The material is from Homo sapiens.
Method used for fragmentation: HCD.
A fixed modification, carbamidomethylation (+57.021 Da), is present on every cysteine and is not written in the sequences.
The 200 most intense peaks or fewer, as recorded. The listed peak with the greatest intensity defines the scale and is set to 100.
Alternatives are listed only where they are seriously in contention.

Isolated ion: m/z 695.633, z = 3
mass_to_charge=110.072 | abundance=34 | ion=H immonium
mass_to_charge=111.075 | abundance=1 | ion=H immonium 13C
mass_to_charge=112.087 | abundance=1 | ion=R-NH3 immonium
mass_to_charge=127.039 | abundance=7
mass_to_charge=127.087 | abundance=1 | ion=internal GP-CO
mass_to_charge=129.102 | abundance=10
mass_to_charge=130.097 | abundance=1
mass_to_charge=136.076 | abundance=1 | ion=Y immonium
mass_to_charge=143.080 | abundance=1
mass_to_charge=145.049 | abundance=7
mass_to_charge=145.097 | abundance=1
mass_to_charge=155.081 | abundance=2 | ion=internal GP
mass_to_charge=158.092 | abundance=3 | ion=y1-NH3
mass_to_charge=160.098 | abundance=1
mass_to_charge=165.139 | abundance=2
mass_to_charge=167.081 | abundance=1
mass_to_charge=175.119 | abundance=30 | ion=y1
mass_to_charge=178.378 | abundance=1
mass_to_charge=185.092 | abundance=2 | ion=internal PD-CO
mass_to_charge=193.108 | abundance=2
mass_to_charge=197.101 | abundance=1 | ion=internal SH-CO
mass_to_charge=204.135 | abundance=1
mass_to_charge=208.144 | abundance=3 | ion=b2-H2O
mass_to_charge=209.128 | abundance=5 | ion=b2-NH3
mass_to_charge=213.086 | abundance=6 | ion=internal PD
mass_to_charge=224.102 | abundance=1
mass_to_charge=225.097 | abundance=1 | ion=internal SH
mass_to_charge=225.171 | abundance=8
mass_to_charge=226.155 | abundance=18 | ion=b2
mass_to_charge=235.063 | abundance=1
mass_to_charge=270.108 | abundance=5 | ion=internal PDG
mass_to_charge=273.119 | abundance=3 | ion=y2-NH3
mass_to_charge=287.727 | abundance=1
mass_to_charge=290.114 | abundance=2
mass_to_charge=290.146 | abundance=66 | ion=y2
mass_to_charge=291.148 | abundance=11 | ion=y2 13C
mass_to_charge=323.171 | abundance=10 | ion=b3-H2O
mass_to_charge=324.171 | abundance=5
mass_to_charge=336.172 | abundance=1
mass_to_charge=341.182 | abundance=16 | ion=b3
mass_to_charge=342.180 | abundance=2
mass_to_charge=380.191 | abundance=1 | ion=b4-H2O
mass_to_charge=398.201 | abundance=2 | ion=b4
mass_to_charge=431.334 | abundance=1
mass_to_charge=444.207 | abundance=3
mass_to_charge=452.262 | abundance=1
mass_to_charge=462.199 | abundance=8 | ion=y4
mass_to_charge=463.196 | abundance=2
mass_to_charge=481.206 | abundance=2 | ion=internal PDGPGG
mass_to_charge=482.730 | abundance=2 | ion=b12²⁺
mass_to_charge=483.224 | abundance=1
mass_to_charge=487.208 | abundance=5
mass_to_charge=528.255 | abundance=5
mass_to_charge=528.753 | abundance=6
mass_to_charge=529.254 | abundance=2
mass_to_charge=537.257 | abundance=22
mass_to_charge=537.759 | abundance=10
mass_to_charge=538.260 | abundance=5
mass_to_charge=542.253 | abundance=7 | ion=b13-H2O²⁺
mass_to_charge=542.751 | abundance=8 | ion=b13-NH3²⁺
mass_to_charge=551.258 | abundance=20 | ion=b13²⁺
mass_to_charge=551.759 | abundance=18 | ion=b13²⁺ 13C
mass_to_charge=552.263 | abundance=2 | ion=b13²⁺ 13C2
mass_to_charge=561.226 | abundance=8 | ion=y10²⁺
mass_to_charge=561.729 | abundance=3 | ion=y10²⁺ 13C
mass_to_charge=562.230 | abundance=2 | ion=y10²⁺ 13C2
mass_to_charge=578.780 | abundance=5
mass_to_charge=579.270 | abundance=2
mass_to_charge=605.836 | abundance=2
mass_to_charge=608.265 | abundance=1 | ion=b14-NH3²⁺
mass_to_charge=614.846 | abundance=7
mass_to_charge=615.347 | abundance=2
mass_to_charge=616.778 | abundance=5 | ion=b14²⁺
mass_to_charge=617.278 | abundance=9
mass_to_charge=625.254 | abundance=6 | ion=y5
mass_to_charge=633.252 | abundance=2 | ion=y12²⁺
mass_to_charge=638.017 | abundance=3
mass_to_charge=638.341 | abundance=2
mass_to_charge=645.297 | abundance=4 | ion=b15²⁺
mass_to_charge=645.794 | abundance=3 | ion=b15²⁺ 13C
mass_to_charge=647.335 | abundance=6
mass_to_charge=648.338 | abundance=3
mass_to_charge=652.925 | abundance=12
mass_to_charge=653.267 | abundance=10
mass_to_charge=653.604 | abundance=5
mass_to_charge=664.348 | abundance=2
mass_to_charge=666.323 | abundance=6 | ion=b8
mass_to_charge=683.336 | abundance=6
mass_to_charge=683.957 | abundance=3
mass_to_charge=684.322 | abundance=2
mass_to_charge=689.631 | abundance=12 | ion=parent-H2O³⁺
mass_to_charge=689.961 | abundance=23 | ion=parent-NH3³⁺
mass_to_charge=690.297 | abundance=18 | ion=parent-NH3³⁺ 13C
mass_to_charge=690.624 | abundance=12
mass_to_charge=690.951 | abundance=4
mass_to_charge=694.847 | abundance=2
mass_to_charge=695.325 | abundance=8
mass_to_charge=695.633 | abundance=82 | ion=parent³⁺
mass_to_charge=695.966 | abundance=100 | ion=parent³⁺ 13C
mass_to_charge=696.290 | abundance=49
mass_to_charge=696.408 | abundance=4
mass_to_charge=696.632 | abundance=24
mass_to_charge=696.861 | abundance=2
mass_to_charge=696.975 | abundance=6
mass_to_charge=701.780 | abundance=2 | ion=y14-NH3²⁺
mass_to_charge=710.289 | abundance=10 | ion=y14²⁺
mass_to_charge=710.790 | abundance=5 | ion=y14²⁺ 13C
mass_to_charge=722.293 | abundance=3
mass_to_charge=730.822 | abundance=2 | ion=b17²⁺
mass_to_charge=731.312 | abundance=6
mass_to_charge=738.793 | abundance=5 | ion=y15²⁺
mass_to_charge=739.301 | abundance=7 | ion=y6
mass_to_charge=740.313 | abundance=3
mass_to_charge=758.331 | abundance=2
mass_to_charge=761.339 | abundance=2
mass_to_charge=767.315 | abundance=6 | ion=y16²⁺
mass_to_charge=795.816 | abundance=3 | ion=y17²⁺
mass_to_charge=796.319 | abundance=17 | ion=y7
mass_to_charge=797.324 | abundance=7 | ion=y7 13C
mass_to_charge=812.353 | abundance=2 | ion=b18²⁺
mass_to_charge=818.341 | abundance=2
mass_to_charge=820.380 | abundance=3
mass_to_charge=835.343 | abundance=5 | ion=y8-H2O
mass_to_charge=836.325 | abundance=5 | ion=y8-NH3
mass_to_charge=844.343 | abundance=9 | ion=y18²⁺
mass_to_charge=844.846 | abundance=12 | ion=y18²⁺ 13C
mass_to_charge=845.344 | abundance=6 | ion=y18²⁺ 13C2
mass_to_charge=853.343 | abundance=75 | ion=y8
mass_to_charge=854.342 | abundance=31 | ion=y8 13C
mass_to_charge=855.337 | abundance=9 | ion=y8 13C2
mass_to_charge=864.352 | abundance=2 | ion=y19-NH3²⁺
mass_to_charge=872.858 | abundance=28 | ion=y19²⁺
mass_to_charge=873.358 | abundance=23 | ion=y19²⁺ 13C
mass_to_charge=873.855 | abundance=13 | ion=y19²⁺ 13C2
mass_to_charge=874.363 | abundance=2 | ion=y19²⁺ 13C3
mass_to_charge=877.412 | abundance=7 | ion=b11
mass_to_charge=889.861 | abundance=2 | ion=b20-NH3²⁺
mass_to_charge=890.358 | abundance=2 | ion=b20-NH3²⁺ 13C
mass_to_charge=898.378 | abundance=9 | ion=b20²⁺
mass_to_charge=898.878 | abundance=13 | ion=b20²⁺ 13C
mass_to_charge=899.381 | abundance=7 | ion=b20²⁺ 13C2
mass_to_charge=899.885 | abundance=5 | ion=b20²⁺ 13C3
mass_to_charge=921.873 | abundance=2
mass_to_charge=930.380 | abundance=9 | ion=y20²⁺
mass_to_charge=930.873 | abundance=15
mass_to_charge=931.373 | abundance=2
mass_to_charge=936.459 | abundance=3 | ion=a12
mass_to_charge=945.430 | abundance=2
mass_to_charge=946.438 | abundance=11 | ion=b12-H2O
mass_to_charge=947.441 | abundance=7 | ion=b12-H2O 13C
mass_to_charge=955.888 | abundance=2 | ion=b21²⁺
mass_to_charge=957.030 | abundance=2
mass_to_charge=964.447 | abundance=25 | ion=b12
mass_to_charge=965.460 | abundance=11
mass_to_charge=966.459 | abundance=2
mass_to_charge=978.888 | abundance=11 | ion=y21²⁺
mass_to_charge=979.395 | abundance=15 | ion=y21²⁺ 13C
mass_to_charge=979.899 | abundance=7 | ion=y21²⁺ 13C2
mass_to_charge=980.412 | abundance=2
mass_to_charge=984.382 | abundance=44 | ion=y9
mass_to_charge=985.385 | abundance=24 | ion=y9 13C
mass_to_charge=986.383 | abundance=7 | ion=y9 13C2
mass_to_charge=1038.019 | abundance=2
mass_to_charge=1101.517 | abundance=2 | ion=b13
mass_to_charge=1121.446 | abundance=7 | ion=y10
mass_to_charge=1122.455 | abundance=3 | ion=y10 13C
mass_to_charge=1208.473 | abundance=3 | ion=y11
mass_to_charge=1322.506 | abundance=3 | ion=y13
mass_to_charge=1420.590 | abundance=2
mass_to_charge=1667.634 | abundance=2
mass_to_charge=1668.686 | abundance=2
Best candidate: KPDGPGGGPGGSHMGGNYGDDR - 0.99
Modifications: none | From protein: RNA-binding protein FUS (FUS, P35637) | Residues: 451-472 | Protein's organism: Homo sapiens | Neutral mass: 2083.877 Da | Stretches of unproven order: G19-D20